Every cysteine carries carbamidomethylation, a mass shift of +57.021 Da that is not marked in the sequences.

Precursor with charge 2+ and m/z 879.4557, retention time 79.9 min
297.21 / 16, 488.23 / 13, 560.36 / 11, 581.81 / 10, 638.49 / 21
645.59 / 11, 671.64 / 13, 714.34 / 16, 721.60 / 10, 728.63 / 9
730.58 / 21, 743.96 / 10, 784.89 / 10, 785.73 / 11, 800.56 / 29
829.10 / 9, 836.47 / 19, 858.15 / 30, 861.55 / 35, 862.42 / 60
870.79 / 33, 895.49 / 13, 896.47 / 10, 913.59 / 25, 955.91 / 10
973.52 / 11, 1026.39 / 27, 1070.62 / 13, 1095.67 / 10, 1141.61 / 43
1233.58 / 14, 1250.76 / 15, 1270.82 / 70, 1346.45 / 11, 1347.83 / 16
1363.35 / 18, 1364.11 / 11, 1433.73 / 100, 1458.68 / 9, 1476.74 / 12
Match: GPGIYEDLQNYILEK[Label:13C(6)] (prob. 99%)
Modified residues: a heavy SILAC label on K15 | Formula: C74[13C]6H122N18O26 | Monoisotopic mass: 1756.8979 Da | Protein match: Thioredoxin-related transmembrane protein 4 (Tmx4, Q8C0L0) | Taxon: Mus musculus | Measured neutral mass: 1756.897 Da | Order taken from the database: G1-I4, E14-K15
Assignments: 297.21 [a4]; 488.23 [b5]; 671.64 [y5]; 714.34 [b7-H2O]; 870.79 [parent-H2O²⁺]; 895.49 [y7-H2O]; 913.59 [y7]; 973.52 [b9]; 1026.39 [y8]; 1070.62 [b10-NH3]; 1141.61 [y9]; 1233.58 [b11-NH3]; 1250.76 [b11]; 1270.82 [y10]; 1433.73 [y11]; 1458.68 [b13-H2O]; 1476.74 [b13]

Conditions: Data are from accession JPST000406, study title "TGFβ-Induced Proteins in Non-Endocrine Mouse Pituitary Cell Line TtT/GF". Sample species: Mus musculus. Enzyme: trypsin. Source instrument: LTQ Orbitrap. Fragment tolerance: 0.5 m/z.